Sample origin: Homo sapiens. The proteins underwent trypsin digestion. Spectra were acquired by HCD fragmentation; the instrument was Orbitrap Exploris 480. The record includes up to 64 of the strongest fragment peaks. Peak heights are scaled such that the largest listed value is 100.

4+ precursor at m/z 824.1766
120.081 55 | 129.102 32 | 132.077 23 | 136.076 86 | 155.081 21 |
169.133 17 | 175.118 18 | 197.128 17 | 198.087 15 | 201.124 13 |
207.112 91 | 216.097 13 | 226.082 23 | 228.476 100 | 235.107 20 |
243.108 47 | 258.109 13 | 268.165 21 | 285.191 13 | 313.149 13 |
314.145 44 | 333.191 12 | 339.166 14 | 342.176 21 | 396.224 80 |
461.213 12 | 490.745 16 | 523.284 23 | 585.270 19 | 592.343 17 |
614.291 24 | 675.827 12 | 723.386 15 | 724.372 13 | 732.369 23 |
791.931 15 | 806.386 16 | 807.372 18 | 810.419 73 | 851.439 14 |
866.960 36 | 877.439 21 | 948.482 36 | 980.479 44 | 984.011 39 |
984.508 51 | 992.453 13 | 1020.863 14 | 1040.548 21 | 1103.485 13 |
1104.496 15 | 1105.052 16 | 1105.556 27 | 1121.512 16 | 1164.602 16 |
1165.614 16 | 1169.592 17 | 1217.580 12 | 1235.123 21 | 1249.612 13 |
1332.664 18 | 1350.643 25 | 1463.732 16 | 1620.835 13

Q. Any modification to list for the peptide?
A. No, there is none to report.

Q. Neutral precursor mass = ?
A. The calculation (m/z − 1.00728) × 4 returns 3292.677 Da.

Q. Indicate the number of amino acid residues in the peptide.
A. 29 residues long.

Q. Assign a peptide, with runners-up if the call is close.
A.
  SFPGLQPVMQELAYIGVLTKEDGEKETWK [confident, 99%]

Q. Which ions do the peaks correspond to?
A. {"120.081": "Imm-F", "129.102": "y_1-H2O", "136.076": "Imm-Y", "155.081": "internal PG", "169.133": "internal PV-CO", "197.128": "internal PV", "207.112": "a_2", "235.107": "b_2", "258.109": "internal QE", "268.165": "internal PGL", "314.145": "b_3-H2O", "333.191": "y_2", "396.224": "internal PGLQ", "585.270": "internal PVMQE", "592.343": "internal PGLQPV", "675.827": "y_11^2", "732.369": "y_12^2", "810.419": "y_14^2", "866.960": "y_15^2", "877.439": "y_7", "948.482": "y_16^2", "984.011": "y_17^2", "984.508": "y_17^2 iso1", "992.453": "y_8", "1040.548": "y_18^2", "1103.485": "y_9-H2O", "1104.496": "y_9-NH3", "1105.052": "y_19^2", "1105.556": "y_19^2 iso1", "1121.512": "y_9", "1249.612": "y_10", "1332.664": "y_23^2", "1350.643": "y_11", "1463.732": "y_12"}

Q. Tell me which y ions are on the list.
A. y2, y7, y8, y9, y10, y11, y12, y14, y15, y16, y17, y18, y19 and y23.

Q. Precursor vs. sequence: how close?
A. The calculated m/z comes out at 824.1745, for an error of +2.5 ppm.